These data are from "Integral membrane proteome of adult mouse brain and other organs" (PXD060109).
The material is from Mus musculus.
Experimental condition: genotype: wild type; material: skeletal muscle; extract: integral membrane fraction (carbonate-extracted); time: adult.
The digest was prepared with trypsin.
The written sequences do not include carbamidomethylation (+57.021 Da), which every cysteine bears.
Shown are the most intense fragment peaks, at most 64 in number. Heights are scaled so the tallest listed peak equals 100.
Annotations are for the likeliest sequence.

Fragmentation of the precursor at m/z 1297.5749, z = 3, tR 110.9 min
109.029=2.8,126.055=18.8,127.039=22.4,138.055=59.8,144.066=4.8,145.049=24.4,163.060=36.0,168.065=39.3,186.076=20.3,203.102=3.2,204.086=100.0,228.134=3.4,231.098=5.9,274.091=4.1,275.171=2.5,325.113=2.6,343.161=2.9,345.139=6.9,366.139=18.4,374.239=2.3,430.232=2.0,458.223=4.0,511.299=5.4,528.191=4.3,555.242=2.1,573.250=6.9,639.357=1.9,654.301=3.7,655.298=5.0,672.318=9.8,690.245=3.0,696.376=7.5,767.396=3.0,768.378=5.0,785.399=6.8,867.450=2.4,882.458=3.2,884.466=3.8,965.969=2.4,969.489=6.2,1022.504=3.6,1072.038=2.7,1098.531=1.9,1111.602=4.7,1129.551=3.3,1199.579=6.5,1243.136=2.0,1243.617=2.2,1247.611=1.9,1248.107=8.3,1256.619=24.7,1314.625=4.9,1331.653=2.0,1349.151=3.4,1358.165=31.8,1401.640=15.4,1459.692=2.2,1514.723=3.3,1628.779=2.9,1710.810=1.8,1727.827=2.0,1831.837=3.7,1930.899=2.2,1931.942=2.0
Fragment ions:
y2 275.171
y3 374.239
y4 511.299
y5 639.357
y6 696.376
y7 882.458
y8 969.489
y9 1098.531
y10 1199.579
y12 1401.640
y13 1514.723
y14 1628.779
y15 1727.827
b2 231.098
b3 345.139
b4 458.223
b5 573.250
b6 672.318
b7 785.399
b8 884.466
b10 1111.602
y15-NH3 1710.810
b5-H2O 555.242
b6-H2O 654.301
b6-NH3 655.298
b7-H2O 767.396
b7-NH3 768.378
b8-NH3 867.450
a2 203.102
a4 430.232
ox HexNAc fragment 138.055
ox HexNAc fragment 144.066
ox HexNAc-2H2O 168.065
ox HexNAc-H2O 186.076
ox HexNAc 204.086
ox HexHexNAc 366.139
ox Hex2HexNAc 528.191
Y0^2 1256.619
Y1^2 1358.165
Y2^2 1459.692
int(NL) 228.134
int(NLD) 343.161
Assignment: TENLDVIVNISDTESWGQHVQK carrying about 1378 Da of N-glycan of unsettled composition (prob. 0.90)
Neutral mass: 3889.703 Da